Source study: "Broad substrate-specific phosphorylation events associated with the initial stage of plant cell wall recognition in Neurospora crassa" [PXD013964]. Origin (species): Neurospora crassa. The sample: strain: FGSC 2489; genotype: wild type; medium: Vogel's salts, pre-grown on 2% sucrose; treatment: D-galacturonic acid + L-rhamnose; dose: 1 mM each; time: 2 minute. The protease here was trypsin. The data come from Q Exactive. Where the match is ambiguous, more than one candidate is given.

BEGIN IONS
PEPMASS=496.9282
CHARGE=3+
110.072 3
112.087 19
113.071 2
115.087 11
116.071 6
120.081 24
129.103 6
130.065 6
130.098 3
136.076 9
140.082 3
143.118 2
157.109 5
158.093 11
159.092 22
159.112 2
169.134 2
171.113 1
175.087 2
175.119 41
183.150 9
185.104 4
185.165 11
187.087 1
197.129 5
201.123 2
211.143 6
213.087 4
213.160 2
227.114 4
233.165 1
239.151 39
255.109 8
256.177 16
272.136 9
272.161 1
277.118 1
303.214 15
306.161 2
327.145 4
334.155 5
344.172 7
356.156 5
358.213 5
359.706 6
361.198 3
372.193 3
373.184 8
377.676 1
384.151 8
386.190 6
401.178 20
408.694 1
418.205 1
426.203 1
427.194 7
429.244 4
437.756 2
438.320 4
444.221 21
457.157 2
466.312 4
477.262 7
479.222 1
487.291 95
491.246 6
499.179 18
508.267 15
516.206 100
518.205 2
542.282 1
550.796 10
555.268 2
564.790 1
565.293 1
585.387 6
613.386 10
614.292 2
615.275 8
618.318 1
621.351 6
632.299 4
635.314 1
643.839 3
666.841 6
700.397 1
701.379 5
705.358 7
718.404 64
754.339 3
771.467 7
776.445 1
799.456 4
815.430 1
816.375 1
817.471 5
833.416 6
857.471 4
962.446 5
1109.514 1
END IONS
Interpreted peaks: 175.119 y1 +R, 361.198 y2 +W, 508.267 y3 +F, 621.351 y4 +I, 718.404 y5 +P, 359.706 y5^2, 437.756 y6^2 +R, 487.291 y7^2 +V, 666.841 y10^2 +DED, 272.136 b2 +RD, 401.178 b3 +E, 516.206 b4 +D, 615.275 b5 +V, 386.190 b6^2 +R, 564.790 b9^2 +PIF, 157.109 y1-18, 158.093 y1-17, 344.172 y2-17, 701.379 y5-17, 857.471 y6-17, 429.244 y6-17^2, 255.109 b2-17, 384.151 b3-17, 499.179 b4-17, 377.676 b6-17^2, 426.203 b7-17^2, 373.184 a3, 183.150 internal-PI-28, 211.143 internal-PI, 256.177 internal-VR, 306.161 internal-FW-28, 334.155 internal-FW, 358.213 internal-PIF, 466.312 internal-VRPI, 112.087 immonium R-17, 120.081 immonium F, 159.092 immonium W, 565.293 b9^2+i
Match: RDEDVRPIFWR - confident, 99%
Formula: C67H101N21O18; Monoisotopic mass: 1487.7633 Da; Precursor mass error: -0.4 ppm; Bond coverage: 10 of 10; Source protein: Methylenetetrahydrofolate reductase 1 (NCU07690, Q7S830); Organism: Neurospora crassa